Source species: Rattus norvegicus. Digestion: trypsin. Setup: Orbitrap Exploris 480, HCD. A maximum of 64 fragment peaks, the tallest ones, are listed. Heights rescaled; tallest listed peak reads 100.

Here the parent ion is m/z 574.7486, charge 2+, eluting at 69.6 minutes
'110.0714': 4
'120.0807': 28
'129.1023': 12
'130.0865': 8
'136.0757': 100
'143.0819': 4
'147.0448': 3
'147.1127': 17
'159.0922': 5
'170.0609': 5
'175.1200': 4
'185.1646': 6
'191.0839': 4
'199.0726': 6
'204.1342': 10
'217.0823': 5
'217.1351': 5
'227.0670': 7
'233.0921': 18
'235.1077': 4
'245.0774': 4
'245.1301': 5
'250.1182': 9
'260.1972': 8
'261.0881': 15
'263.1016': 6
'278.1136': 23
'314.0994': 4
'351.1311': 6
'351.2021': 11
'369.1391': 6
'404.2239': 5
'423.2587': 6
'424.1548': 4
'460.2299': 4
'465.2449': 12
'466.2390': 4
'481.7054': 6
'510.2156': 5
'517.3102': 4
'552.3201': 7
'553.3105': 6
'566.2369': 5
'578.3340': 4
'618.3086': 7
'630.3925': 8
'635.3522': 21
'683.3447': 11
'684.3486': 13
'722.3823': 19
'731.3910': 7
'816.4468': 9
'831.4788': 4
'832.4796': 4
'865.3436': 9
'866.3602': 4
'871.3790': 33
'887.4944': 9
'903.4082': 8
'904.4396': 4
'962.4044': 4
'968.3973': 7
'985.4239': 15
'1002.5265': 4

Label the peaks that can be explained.
y1 at 147.1127, y2 at 204.1342, y3 at 351.2021, y4 at 465.2449, y5 at 578.3340, y6 at 635.3522, y7 at 722.3823, y8 at 871.3790, y9 at 985.4239, b2 at 278.1136, y1-18 at 129.1023, y1-17 at 130.0865, y9-17 at 968.3973, b2-17 at 261.0881, a2 at 250.1182, precursor-17(2+) at 566.2369, imm(F) at 120.0807, imm(Y) at 136.0757

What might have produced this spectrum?
YNC[+45.9877]SGLNFGK
Conf.: very strong

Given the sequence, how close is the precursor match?
Calculation gives m/z 574.7468, hence an error of +3.1 ppm.

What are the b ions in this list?
b2.

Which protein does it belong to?
Thioredoxin-related transmembrane protein 2 (Tmx2, Q5XIK2), residues 184 to 193.